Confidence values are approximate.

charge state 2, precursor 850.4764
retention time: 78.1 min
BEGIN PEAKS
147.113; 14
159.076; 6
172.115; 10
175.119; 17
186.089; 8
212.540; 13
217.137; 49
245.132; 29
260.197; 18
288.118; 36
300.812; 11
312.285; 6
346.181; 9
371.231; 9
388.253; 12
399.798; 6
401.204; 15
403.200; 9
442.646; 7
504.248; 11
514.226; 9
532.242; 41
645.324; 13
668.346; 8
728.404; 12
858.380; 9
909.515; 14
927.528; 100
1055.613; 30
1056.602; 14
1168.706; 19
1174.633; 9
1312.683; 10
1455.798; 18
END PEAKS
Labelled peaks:
* 147.113 = y1 +K
* 260.197 = y2 +L
* 388.253 = y3 +Q
* 927.528 = y9
* 1055.613 = y10 +K
* 1168.706 = y11 +I
* 1455.798 = y14 +TGE
* 728.404 = y14++
* 245.132 = b2 +MI
* 346.181 = b3 +T
* 403.200 = b4 +G
* 532.242 = b5 +E
* 645.324 = b6 +I
* 1312.683 = b13
* 371.231 = y3-NH3
* 909.515 = y9-H2O
* 514.226 = b5-H2O
* 217.137 = a2
* 504.248 = a5
* 159.076 = int. TG
* 288.118 = int. TGE
* 401.204 = int. ITGE
Ranked matches:
* MITGEIKPSAGQVQLK [99%]
PTMs: none | Chemical formula: C74H130N20O23S | Monoisotopic mass: 1698.9338 Da | Precursor mass error: +2.6 ppm | Explained intensity: 80% | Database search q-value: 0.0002 | Precursor neutral mass: 1698.938 Da

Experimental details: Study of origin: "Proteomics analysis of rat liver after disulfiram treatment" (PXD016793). The sample was prepared from Rattus norvegicus. Conditions of this sample: strain: Sprague-Dawley; material: liver; treatment: disulfiram; dose: 100 mg/kg body weight; medium: standard diet; time: 12 weeks. The peptides come from proteins digested with trypsin. MS/MS on Q Exactive, fragmentation by HCD.